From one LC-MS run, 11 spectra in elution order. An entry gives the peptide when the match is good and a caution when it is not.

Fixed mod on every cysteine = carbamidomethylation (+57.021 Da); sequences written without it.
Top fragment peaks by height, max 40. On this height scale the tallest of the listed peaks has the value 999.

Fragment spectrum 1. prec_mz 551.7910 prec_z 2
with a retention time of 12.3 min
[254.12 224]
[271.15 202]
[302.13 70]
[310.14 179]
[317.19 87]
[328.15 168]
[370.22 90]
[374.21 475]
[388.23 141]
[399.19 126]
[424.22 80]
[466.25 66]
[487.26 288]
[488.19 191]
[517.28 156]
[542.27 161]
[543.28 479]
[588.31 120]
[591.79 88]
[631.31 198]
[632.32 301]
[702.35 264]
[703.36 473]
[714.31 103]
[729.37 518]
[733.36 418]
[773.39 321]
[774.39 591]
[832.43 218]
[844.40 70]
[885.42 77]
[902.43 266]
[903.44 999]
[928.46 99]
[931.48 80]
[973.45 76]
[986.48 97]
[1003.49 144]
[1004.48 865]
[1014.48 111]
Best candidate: NRVPFDQAR
Certainty: 0.95
Alternative assignments: none in contention
Mods: none | Calculated mass: 1101.5679 Da | Matched intensity: 30% | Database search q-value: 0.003
Ion assignments: b6 = 729.37, prec-NH3++ = 543.28, y3 = 374.21, y6 = 733.36, b2-NH3 = 254.12, y7 = 832.43, b2 = 271.15, y5-NH3++ = 310.14, b8 = 928.46, b3 = 370.22

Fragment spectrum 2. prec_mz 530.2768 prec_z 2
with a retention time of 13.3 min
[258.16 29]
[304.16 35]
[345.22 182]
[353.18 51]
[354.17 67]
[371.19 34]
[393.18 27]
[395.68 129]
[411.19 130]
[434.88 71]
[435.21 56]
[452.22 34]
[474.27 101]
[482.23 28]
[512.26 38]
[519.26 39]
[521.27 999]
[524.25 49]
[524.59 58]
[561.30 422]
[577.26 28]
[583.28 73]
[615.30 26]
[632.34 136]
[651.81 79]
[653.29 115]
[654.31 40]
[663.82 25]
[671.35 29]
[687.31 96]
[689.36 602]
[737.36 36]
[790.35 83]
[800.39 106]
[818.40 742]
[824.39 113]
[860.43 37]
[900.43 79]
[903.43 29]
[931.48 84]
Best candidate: QLEGASEGLR
Certainty: 0.99
Alternative assignments: none in contention
Mods: none | Calculated mass: 1058.5356 Da | Matched intensity: 72% | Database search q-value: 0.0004
Ion assignments: prec-H2O++ = 521.27, y8 = 818.40, y7 = 689.36, y5 = 561.30, y3 = 345.22, y6 = 632.34, b4-NH3 = 411.19, y8-H2O = 800.39, y4 = 474.27, y9 = 931.48, b3-NH3 = 354.17, b3-H2O = 353.18, b3 = 371.19, y7-H2O = 671.35, b5-NH3 = 482.23

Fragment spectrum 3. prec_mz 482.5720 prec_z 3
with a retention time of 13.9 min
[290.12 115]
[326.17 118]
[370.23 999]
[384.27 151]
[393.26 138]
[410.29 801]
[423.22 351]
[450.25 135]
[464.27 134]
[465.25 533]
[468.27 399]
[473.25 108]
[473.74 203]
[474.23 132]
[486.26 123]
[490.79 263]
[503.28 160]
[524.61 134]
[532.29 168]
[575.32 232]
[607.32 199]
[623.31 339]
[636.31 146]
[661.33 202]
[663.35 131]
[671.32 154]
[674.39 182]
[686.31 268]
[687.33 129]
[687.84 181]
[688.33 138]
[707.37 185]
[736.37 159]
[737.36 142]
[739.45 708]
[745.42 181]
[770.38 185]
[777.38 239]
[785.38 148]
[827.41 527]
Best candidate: AEERAEVEAWQK
Certainty: 0.90
Alternative assignments: none in contention
Mods: none | Calculated mass: 1444.6947 Da | Matched intensity: 13% | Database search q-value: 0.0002
Ion assignments: y10++ = 623.31, b6 = 686.31, y5 = 661.33, y11++ = 687.84, y4 = 532.29, b7 = 785.38

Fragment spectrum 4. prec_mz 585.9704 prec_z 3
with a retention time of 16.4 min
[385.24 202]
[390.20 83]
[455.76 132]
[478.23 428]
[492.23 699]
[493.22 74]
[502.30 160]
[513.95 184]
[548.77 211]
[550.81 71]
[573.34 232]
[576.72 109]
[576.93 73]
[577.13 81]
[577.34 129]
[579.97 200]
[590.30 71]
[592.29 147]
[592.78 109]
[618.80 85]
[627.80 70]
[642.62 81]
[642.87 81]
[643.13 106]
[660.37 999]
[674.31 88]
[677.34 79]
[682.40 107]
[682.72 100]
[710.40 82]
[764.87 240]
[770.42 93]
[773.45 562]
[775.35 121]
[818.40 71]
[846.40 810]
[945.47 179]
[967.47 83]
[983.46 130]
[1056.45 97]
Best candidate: TDVSRDTAHLSAVVER
Certainty: 0.99
Alternative assignments: none in contention
Mods: none | Calculated mass: 1754.8911 Da | Matched intensity: 67% | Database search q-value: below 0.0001
Ion assignments: y6 = 660.37, b8 = 846.40, b9++ = 492.23, y7 = 773.45, y5 = 573.34, b10++ = 548.77, prec-H2O+++ = 579.97, y14+++ = 513.95, y4 = 502.30, b11++ = 592.29, y8++ = 455.76, b9 = 983.46, b7 = 775.35, y14++ = 770.42, b6 = 674.31, b12-H2O++ = 618.80, b13++ = 677.34, y11-H2O++ = 590.30, a8 = 818.40, b12++ = 627.80

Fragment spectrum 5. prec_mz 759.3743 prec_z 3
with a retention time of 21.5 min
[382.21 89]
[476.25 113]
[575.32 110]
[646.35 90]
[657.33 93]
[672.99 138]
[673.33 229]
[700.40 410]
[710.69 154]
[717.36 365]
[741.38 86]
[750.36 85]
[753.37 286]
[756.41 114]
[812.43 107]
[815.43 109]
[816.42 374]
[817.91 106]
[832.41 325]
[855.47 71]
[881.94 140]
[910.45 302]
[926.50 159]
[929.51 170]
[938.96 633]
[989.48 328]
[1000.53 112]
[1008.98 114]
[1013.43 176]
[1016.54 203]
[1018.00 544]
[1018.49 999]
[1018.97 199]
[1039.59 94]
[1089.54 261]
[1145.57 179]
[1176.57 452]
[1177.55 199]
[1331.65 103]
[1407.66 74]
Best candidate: AGLGTGGGANLDEYGKDPSLVER
Certainty: 0.90
Alternative assignments: none in contention
Mods: none | Calculated mass: 2275.1081 Da | Matched intensity: 52% | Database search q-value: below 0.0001
Ion assignments: y20++ iso1 = 1018.49, y18++ = 938.96, y20++ = 1018.00, y6 = 700.40, y19++ = 989.48, y17++ = 910.45, prec-H2O+++ = 753.37, y10-H2O = 1145.57, y8-NH3 = 926.50, y16++ = 881.94, y20-H2O++ = 1008.98, y9 = 1000.53, y7 = 815.43, y14++ = 817.91, b5-H2O = 382.21, y12 = 1407.66

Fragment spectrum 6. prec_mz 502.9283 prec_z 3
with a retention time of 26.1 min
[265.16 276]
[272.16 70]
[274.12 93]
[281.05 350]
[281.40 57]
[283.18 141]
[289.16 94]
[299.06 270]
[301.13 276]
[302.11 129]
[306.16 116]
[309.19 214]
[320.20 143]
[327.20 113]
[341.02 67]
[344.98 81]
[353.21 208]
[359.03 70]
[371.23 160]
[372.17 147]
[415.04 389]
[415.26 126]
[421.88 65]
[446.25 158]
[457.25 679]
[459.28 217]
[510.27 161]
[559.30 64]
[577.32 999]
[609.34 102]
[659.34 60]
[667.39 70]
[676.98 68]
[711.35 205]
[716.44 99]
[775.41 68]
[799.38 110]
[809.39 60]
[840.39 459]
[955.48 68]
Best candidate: RVSNPIEYIEMR
Certainty: 0.90
Alternative assignments: none in contention
Mods: none | Calculated mass: 1505.7660 Da | Matched intensity: 21% | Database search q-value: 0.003
Ion assignments: b4 = 457.25, y6 = 840.39, y5 = 711.35, y2 = 306.16, b6 = 667.39

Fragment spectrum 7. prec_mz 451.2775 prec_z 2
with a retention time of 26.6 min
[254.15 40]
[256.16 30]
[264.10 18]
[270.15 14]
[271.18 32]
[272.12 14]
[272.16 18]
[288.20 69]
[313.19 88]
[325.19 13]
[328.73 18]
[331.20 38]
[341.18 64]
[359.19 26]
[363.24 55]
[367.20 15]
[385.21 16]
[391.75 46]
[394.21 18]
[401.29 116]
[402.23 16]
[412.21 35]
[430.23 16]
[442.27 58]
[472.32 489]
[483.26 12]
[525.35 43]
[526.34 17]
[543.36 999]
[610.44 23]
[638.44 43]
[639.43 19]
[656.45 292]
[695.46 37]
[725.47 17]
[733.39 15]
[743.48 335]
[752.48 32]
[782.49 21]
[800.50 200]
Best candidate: TGSLAALLR
Certainty: 0.99
Alternative assignments: none in contention
Mods: none | Calculated mass: 900.5393 Da | Matched intensity: 87% | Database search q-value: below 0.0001
Ion assignments: y5 = 543.36, y4 = 472.32, y7 = 743.48, y6 = 656.45, y8 = 800.50, y3 = 401.29, y2 = 288.20, b4-H2O = 341.18, prec-H2O++ = 442.27, y7-H2O++ = 363.24, y8-H2O++ = 391.75, int. SLA-H2O = 254.15, a4 = 331.20, y2-NH3 = 271.18, int. LAA = 256.16, b4 = 359.19, y8-H2O = 782.49, int. SLA = 272.16, y6++ = 328.73, y7-H2O = 725.47, a5 = 402.23, b5 = 430.23, b6-H2O = 483.26

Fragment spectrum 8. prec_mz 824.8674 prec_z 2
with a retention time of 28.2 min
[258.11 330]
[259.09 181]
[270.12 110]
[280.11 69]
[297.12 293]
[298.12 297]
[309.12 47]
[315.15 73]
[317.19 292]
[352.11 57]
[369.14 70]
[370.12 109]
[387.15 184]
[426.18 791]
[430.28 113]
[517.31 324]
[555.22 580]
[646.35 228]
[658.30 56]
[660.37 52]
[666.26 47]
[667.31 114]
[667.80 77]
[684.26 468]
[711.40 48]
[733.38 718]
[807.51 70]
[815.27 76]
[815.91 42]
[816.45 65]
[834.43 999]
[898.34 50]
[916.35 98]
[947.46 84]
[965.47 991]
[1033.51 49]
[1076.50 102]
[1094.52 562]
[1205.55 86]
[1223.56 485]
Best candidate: (pyro)-QWQEEMTSESLAAR
Certainty: 0.99
Alternative assignments: none in contention
Mods: cyclisation to pyroglutamate on the N-terminus | Calculated mass: 1647.7199 Da | Matched intensity: 90% | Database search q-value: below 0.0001
Ion assignments: y8 = 834.43, y9 = 965.47, b3 = 426.18, y7 = 733.38, b4 = 555.22, y10 = 1094.52, y11 = 1223.56, b5 = 684.26, int. QE = 258.11, y5 = 517.31, b2 = 298.12, y3 = 317.19, y6 = 646.35, int. QEE = 387.15, int. EE = 259.09, y12-H2O++ = 667.31, y4 = 430.28, a2 = 270.12, y10-H2O = 1076.50, b7 = 916.35, y11-H2O = 1205.55, y9-H2O = 947.46, y12-NH3++ = 667.80, int. WQ = 315.15, int. QEE-H2O = 369.14, b2-H2O = 280.11, b7-H2O = 898.34, b5-H2O = 666.26

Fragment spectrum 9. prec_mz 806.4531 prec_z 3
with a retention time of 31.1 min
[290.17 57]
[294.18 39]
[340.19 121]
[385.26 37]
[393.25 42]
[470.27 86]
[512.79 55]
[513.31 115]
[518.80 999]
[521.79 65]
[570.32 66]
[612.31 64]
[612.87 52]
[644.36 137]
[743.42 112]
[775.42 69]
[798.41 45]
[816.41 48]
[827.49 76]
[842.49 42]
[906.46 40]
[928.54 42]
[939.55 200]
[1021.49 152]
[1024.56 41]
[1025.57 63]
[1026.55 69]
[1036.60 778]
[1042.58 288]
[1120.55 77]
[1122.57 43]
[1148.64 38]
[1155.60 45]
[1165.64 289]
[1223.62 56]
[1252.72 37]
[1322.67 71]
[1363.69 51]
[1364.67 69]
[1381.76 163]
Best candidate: LIKTELETNPIEPPVVMGAPLR
Certainty: 0.99
Alternative assignments: none in contention
Mods: none | Calculated mass: 2416.3400 Da | Matched intensity: 78% | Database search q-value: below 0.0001
Ion assignments: y10++ = 518.80, y10 = 1036.60, y11 = 1165.64, b9 = 1042.58, y9 = 939.55, b12 = 1381.76, y6 = 644.36, int. PIE = 340.19, y5 = 513.31, y7 = 743.42, y9++ = 470.27, b7 = 827.49, b10++ = 570.32, b9++ = 521.79, b9-H2O++ = 512.79, int. PPVV = 393.25, b8 = 928.54, y8 = 842.49, b9-H2O = 1024.56, int. PPV = 294.18, y3 = 385.26, b11 = 1252.72

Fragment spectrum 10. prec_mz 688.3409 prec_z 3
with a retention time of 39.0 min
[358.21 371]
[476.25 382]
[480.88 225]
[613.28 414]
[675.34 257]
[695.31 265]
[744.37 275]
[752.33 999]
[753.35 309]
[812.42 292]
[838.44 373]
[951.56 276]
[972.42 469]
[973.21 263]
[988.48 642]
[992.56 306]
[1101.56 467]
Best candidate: IGYPFLFPGVGYGGSCFPK
Certainty: 0.60
Alternative assignments: none in contention
Ion assignments: y7 = 752.33, y9 = 972.42, y12++ = 613.28, b7 = 838.44, int. PFL = 358.21, y6 = 695.31

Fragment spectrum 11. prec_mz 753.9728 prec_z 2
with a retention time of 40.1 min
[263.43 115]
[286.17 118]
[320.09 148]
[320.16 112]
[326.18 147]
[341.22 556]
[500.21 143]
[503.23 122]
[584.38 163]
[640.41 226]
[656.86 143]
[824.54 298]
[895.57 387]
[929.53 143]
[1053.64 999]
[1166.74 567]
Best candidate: NLLLGTAALAPLLAR
Certainty: 0.90
Alternative assignments: none in contention
Mods: none | Calculated mass: 1505.9293 Da | Matched intensity: 69% | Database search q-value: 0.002
Ion assignments: y11 = 1053.64, y12 = 1166.74, b3 = 341.22, y9 = 895.57, y8 = 824.54, y6 = 640.41

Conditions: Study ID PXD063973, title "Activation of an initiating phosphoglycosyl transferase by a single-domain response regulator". Biological source: Myxococcus xanthus DK 1622. The digesting enzyme was trypsin. Instrument = Orbitrap Exploris 480; fragmentation = HCD.